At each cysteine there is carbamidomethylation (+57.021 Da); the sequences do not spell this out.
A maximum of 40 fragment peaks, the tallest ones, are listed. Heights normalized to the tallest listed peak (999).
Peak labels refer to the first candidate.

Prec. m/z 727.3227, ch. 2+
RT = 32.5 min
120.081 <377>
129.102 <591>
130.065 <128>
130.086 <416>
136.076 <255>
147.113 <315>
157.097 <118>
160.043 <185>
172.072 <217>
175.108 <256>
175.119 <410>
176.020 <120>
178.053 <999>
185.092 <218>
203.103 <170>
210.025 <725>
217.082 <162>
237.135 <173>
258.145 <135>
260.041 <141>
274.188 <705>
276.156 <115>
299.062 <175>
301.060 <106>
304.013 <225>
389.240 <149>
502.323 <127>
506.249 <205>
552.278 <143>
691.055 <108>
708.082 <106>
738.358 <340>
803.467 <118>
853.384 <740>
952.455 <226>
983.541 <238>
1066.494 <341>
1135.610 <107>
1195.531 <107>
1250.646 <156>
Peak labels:
y_1 +R	175.12
y_2 +V	274.19
y_4 +YD	552.28
y_5 +W	738.36
y_6 +D	853.38
y_7 +V	952.46
y_8 +N	1066.49
y_9 +E	1195.53
b_2 +GN	172.07
imm(Y)	136.08
Candidate: GNSENVDWYDVR
Assignment confidence: 99%
Elemental formula: C62H88N18O23
Monoisotopic mass: 1452.6270 Da
Precursor mass error: +2.7 ppm
Matched intensity: 33%
Bond coverage: 9 of 11
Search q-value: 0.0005
Protein's organism: Homo sapiens

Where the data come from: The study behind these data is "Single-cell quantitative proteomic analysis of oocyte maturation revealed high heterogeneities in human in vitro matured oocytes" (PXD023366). Sample: Homo sapiens. Recorded for this sample: material: oocyte (single cell); time: germinal vesicle stage; treatment: none (immature). Digestion was done with trypsin. The instrument in this experiment was Q Exactive HF; ions were fragmented by HCD.